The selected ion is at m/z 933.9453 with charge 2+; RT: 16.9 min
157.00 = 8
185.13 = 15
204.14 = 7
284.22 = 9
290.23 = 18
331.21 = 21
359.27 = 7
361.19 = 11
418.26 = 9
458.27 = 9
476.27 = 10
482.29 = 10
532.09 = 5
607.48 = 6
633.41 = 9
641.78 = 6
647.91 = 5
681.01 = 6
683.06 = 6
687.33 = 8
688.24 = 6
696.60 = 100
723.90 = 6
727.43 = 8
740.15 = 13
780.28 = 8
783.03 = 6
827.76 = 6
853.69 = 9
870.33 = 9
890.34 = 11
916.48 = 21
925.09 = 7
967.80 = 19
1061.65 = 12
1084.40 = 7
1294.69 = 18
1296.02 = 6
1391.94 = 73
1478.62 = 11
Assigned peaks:
y14++: 696.60
y14: 1391.94
y3: 331.21
b3: 290.23
y13: 1294.69
y15++: 740.15
a4: 361.19
y18++: 890.34
y15: 1478.62
b5: 476.27
y7: 633.41
b5-H2O or y5-NH3: 458.27
y4: 418.26
b2-H2O: 157.00
y14-H2O++: 687.33
p-H2O++: 925.09
y13++: 647.91
Leading candidate: SSDVSPPLGQHETGGSPSK (confident, 99%)
Elemental formula: C77H123N23O31; Theoretical neutral mass: 1865.8755 Da; Matched intensity: 63%; Bonds covered: 8 of 18; Measured neutral mass: 1865.876 Da

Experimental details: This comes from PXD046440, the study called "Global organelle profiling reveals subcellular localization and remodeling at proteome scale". Species listed for the study: Homo sapiens and Human coronavirus OC43. The protein sample was treated with trypsin for digestion. Instrument and fragmentation method: Orbitrap Fusion Lumos, HCD. Low-resolution MS/MS; allow 0.5 m/z on fragment masses.